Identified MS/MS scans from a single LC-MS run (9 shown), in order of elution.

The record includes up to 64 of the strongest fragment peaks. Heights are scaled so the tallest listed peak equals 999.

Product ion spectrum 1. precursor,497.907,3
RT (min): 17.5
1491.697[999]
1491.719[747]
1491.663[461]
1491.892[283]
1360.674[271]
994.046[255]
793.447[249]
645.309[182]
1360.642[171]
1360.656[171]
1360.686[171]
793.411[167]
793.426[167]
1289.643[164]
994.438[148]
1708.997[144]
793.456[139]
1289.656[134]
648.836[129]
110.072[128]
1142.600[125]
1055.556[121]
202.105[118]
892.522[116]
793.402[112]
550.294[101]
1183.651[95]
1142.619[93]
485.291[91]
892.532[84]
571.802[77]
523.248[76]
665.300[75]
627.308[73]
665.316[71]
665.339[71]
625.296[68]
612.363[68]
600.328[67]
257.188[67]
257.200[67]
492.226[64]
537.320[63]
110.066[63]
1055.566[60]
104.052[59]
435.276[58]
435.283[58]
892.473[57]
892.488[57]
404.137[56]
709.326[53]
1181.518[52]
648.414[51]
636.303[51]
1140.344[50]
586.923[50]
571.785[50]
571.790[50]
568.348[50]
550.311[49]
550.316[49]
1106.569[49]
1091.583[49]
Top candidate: MAM(+15.99)SYVKDDIFR, highly likely
Calculated monoisotopic mass: 1490.6898 Da
Cleavages seen: 9 of 11
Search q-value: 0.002
Source protein: Sequestosome-1 (SQSTM1, Q13501)
Position in protein: 85-96
Peak identities:
104.052	Imm-M
435.276	y3
492.226	p-NH3+++
550.294	y4
571.790	y9++
636.303	y10-H2O++
645.309	y10++
665.316	y5
793.426	y6
892.488	y7
1055.556	y8
1142.600	y9
1289.643	y10
1360.656	y11
1491.697	p

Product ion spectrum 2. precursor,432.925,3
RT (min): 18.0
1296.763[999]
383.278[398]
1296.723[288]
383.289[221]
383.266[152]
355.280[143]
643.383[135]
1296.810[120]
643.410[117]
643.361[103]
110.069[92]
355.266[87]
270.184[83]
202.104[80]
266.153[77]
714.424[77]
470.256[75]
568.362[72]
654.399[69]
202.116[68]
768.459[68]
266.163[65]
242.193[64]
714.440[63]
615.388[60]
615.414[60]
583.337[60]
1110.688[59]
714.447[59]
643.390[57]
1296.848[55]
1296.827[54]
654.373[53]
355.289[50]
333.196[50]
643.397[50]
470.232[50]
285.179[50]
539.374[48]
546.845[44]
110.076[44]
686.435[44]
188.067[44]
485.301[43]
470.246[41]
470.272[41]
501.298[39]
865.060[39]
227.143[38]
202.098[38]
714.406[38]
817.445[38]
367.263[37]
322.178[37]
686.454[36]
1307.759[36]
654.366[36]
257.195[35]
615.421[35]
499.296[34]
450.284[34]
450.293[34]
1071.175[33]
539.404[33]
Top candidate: RLLPYALHKW, almost certain
Calculated monoisotopic mass: 1295.7503 Da
Cleavages seen: 8 of 9
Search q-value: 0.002
Source protein: Muskelin (MKLN1, Q9UL63)
Position in protein: 14-23
Peak identities:
110.069	Imm-H
242.193	a2
270.184	b2
333.196	y2
355.280	a3
383.278	b3
450.284	ALHK internal
470.256	y3
546.845	b9++
583.337	y4
643.390	b5
654.373	y5
686.435	a6
714.424	b6
817.445	y6
1296.763	p

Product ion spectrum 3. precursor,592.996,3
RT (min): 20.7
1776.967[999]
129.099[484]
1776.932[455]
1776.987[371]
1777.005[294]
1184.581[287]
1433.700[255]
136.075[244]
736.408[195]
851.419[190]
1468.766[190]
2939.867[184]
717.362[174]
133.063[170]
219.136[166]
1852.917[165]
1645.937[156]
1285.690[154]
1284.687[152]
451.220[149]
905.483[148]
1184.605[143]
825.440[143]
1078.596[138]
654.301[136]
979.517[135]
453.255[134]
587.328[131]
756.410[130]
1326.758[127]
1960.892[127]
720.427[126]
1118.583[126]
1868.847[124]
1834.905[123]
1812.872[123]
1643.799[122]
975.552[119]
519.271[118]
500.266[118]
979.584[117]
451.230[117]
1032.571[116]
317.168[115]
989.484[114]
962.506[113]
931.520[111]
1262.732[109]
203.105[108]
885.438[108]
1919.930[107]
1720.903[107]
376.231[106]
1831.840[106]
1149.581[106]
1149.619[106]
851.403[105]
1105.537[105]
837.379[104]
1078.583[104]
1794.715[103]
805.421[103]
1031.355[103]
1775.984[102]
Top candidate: KAEWLAVKDERLYVG, highly likely
Calculated monoisotopic mass: 1775.9570 Da
Cleavages seen: 8 of 14
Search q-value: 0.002
Source protein: Soluble calcium-activated nucleotidase 1 (CANT1, Q8WVQ1)
Position in protein: 213-227
Peak identities:
136.075	Imm-Y
587.328	p-NH3+++
720.427	b12++
736.408	y6
851.419	y7
962.506	y8-NH3
979.517	y8
1078.583	y9
1149.619	y10
1262.732	y11
1326.758	b11
1776.967	p

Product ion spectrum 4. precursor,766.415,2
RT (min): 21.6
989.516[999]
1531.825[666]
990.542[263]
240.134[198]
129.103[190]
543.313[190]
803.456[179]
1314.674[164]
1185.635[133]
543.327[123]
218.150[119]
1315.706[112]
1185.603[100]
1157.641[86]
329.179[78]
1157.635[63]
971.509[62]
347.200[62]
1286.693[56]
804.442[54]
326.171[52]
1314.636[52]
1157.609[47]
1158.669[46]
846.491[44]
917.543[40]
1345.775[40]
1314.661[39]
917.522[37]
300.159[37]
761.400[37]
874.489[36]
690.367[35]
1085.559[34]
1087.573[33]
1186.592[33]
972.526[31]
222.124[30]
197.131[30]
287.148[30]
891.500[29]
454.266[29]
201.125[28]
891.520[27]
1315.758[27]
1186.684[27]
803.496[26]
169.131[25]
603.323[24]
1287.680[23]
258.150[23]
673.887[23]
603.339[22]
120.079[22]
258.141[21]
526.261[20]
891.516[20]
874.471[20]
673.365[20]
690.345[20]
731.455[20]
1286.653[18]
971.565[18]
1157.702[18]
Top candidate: ADLFRGTLDPVEKA, almost certain
Calculated monoisotopic mass: 1530.8042 Da
Cleavages seen: 9 of 13
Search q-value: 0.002
Source protein: Heat shock cognate 71 kDa protein (HSPA8, P11142)
Position in protein: 307-320
Peak identities:
120.079	Imm-F
201.125	y2-NH3
218.150	y2
300.159	b3
326.171	LDP internal
329.179	y3-H2O
347.200	y3
454.266	PVEK internal
543.313	y5
603.323	b5
673.365	y12++
761.400	b7
846.491	a8
874.471	b8
971.509	b9-H2O
972.526	b9-H2O isotope
989.516	b9
1085.559	y10
1157.635	a11
1185.635	b11
1286.693	a12
1287.680	a12 isotope
1314.674	b12
1345.775	y12
1531.825	p

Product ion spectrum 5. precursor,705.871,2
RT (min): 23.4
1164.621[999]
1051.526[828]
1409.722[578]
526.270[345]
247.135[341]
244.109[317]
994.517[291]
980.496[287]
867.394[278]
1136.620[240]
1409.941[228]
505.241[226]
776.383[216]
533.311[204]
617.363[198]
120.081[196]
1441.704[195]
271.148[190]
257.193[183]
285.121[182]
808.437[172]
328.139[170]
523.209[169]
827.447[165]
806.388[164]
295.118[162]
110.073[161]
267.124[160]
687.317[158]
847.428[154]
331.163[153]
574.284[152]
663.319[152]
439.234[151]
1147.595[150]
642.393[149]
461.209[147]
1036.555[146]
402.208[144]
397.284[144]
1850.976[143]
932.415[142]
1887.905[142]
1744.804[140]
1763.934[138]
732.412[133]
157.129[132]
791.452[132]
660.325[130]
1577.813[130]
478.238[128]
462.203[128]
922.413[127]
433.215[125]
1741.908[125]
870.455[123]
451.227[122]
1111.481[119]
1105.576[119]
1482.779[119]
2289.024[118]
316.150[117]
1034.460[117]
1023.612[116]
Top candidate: IAGKYAQDFGLVE, almost certain
Calculated monoisotopic mass: 1409.7191 Da
Cleavages seen: 6 of 12
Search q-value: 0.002
Source protein: Dipeptidyl peptidase 1 (CTSC, P53634)
Position in protein: 306-318
Peak identities:
120.081	Imm-F
157.129	a2
247.135	y2
433.215	DFGL internal
462.203	AQDF internal
526.270	b10++
533.311	b5
574.284	b11-NH3++
732.412	b7
847.428	b8
994.517	b9
1051.526	b10
1136.620	a11
1147.595	b11-NH3
1164.621	b11

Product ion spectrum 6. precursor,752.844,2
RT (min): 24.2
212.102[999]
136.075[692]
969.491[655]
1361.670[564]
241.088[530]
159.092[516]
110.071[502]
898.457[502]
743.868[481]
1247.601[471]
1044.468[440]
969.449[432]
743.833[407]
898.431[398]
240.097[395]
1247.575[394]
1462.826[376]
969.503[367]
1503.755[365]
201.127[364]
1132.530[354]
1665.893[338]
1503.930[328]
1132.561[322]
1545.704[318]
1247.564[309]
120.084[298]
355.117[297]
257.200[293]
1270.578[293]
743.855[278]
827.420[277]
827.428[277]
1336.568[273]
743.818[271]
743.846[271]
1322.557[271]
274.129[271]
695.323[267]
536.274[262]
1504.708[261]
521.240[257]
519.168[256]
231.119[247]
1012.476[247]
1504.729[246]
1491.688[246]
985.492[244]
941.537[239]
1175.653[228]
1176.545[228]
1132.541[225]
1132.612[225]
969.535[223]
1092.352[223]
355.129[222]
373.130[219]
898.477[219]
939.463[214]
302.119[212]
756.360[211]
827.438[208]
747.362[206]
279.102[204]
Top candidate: QEDYAAIRDNYF, almost certain
Calculated monoisotopic mass: 1503.6630 Da
Cleavages seen: 6 of 11
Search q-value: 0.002
Peak identities:
136.075	Imm-Y
240.097	b2-H2O
241.088	b2-NH3
355.129	b3-H2O
373.130	b3
519.168	b4-NH3
743.833	p-H2O++
827.420	y6
898.431	y7
969.491	y8
1044.468	b9-H2O
1132.541	y9
1176.545	b10
1247.564	y10
1322.557	b11-NH3

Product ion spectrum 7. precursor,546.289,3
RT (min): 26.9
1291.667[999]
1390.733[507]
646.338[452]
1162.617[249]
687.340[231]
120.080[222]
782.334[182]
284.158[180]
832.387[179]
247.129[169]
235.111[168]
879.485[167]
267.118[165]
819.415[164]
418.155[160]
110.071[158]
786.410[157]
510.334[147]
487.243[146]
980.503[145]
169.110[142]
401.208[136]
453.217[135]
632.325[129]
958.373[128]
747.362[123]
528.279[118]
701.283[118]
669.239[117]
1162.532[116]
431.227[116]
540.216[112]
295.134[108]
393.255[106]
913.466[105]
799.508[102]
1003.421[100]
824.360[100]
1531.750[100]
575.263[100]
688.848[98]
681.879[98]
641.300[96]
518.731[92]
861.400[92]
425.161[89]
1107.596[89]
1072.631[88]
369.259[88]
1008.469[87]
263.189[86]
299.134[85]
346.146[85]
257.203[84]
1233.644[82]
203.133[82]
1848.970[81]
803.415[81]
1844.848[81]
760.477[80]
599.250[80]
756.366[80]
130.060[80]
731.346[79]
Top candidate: SPVLIIHGTEDEVID, highly likely
Calculated monoisotopic mass: 1635.8356 Da
Cleavages seen: 6 of 14
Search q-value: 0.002
Peak identities:
110.071	Imm-H
247.129	y2
284.158	b3
510.334	b5
646.338	b12++
760.477	b7
1162.617	b11
1291.667	b12
1390.733	b13

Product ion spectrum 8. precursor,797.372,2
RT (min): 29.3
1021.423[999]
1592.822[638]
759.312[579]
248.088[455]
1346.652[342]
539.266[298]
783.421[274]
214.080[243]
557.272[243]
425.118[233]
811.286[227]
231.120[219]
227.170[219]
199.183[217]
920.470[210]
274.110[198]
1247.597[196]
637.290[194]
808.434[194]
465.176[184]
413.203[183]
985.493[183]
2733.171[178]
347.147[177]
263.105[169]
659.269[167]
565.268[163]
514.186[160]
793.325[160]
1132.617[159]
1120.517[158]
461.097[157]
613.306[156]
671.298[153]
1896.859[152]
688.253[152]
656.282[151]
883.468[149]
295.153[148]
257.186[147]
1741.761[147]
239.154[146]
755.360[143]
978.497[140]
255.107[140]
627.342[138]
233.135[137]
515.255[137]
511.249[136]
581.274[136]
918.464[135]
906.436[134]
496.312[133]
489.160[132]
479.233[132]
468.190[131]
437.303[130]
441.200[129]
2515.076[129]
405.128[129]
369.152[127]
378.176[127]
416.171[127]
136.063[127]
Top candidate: LIPISDGSSDFDVND, highly likely
Calculated monoisotopic mass: 1592.7206 Da
Cleavages seen: 6 of 14
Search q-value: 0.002
Source protein: Low-density lipoprotein receptor-related protein 12 (LRP12, Q9Y561)
Position in protein: 776-790
Peak identities:
199.183	a2
227.170	b2
248.088	y2
347.147	y3
413.203	PISD internal
437.303	b4
783.421	b8
793.325	y7-H2O
811.286	y7
985.493	b10
1247.597	b12
1346.652	b13

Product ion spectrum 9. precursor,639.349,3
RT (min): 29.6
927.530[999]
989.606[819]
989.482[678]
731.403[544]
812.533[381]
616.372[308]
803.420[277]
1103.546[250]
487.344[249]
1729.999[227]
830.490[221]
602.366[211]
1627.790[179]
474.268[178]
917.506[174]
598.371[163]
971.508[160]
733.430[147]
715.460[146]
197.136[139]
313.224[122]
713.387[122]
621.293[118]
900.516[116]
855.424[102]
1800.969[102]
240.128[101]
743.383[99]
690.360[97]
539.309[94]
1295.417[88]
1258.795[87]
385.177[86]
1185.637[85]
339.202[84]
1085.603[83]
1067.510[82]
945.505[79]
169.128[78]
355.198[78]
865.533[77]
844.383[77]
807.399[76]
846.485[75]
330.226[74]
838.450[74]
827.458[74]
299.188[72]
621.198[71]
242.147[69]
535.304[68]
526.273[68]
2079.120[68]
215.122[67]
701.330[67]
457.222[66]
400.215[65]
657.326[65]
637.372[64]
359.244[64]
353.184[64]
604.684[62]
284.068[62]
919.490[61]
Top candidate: ADLFRGTLDPVEKALRD, highly likely
Calculated monoisotopic mass: 1915.0163 Da
Cleavages seen: 6 of 16
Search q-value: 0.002
Source protein: Heat shock cognate 71 kDa protein (HSPA8, P11142)
Position in protein: 307-323
Peak identities:
313.224	KAL internal
474.268	y4
602.366	y5
713.387	y6-H2O
731.403	y6
743.383	b7-H2O
830.490	y7
927.530	y8
971.508	b9-H2O
989.482	b9
1185.637	b11
1729.999	y15

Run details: The biological material was derived from Homo sapiens. HLA-DQ-bound peptides were purified with an HLA-DQ-specific antibody from 16 HLA-homozygous B lymphoblastoid cell lines covering 14 frequent HLA-DQ molecules. The data were used to train and evaluate a peptide presentation predictor and to test whether trans-only HLA-DQ alpha/beta variants contribute to the HLA-DQ immunopeptidome. Each cell line's eluate was fractionated by reversed-phase HPLC, and each fraction was run separately. Sample details: run type: fraction series; strain: IHW09063; material: HLA-homozygous B lymphoblastoid cells; medium: RPMI with 15% fetal bovine serum and sodium pyruvate; extract: HLA-DQ-bound peptides (SPVL3 antibody affinity eluate); fraction: RP-HPLC fraction 22. These are peptides measured without any protease digest. The measurements were made on TripleTOF 5600.